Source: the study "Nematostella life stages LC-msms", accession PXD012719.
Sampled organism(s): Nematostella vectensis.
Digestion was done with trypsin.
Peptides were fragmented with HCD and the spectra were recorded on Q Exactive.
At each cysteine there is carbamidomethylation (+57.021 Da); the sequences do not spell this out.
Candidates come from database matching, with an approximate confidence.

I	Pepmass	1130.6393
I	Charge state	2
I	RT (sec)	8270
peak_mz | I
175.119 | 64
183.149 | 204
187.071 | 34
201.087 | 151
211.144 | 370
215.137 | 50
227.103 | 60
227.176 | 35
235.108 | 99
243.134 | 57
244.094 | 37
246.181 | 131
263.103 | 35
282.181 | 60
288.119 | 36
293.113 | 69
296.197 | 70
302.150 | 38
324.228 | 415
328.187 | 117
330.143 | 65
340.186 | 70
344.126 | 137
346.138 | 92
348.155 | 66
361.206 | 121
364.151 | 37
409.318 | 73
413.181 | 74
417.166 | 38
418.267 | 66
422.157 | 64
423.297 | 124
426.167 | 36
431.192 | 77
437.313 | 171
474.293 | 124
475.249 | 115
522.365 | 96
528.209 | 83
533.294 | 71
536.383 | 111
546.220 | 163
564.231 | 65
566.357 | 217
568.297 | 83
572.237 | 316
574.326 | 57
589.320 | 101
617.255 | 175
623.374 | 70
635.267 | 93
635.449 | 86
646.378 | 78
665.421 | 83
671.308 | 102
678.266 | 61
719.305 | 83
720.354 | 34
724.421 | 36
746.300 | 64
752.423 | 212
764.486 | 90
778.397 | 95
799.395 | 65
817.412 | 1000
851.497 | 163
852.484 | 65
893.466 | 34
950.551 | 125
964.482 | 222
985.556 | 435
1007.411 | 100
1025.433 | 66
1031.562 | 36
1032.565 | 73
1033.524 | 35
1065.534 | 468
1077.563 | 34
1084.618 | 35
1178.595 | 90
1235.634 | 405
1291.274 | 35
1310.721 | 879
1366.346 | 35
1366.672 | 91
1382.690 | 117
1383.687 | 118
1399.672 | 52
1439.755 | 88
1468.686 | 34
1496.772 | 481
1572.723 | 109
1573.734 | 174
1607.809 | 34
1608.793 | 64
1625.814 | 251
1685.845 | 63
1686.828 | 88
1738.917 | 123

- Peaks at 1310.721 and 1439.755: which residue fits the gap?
  The gap comes to 129.034. The residue that fits is glutamate (E), residue mass 129.043.

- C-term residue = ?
  Lysine [K].

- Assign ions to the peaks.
  418.267 = y4 | 533.294 = y5 +D | 646.378 = y6 +L | 985.556 = y9 +PLE | 1084.618 = y10 +V | 1310.721 = y12 +PE | 1439.755 = y13 +E | 1496.772 = y14 +G | 1625.814 = y15 +E | 1738.917 = y16 +L | 1031.562 = y19++ +PLL | 296.197 = b3 +VVP | 522.365 = b5 +LL | 635.449 = b6 +L | 764.486 = b7 +E | 950.551 = b9 +GE | 1607.809 = y15-H2O | 1608.793 = y15-NH3 | 324.228 = internal PLL | 340.186 = internal PLE | 423.297 = internal VPLL | 437.313 = internal PLLL | 566.357 = internal PLLLE | 568.297 = internal PLELD | 623.374 = internal PLLLEG

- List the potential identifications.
  VVPLLLEGEPEVPLELDSALK (prob. 99%)

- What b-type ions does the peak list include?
  b3, b5, b6, b7 and b9.

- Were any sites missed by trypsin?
  There are none.

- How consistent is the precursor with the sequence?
  By calculation the m/z is 1130.6380, which means an error of +1.2 ppm.

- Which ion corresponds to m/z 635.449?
  The m/z 635.449 peak is b6, meaning the first 6 residues (VVPLLL), charge 1+.